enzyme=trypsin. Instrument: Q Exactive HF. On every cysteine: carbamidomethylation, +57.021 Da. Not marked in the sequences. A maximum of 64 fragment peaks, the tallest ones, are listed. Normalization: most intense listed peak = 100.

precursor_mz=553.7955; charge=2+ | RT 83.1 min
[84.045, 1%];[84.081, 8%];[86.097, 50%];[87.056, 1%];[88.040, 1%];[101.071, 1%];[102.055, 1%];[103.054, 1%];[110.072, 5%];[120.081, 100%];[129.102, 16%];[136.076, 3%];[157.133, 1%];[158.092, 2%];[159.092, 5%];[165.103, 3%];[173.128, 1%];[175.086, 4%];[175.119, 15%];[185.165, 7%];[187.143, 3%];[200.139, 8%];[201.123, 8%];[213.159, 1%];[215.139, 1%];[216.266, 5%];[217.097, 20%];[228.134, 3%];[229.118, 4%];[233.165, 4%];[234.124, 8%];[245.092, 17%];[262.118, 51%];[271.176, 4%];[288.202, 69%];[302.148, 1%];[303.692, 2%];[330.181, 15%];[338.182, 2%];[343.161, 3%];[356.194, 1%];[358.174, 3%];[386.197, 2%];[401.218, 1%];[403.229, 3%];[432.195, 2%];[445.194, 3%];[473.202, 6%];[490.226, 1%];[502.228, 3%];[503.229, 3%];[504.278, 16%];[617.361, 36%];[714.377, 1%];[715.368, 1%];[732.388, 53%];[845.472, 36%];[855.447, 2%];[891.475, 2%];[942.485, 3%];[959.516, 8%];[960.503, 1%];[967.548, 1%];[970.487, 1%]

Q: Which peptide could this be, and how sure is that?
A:
1. FNIDITDLR 99%

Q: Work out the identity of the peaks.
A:
L/I immonium 86.097
N immonium 87.056
D immonium 88.040
F immonium 120.081
y1-NH3 158.092
y1 175.119
internal IT-CO 187.143
internal NI-CO 200.139
internal ID-CO 201.123
internal IT 215.139
internal NI 228.134
internal ID 229.118
a2 234.124
b2-NH3 245.092
b2 262.118
y2-NH3 271.176
y2 288.202
internal NID 343.161
b3-NH3 358.174
y3 403.229
internal DITD 445.194
b4-NH3 473.202
b4 490.226
y4 504.278
y5 617.361
y6-H2O 714.377
y6-NH3 715.368
y6 732.388
y7 845.472
y8-NH3 942.485
y8 959.516

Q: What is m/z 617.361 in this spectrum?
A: That peak, m/z 617.361, is y5: the last 5 residues (ITDLR), charge 1+.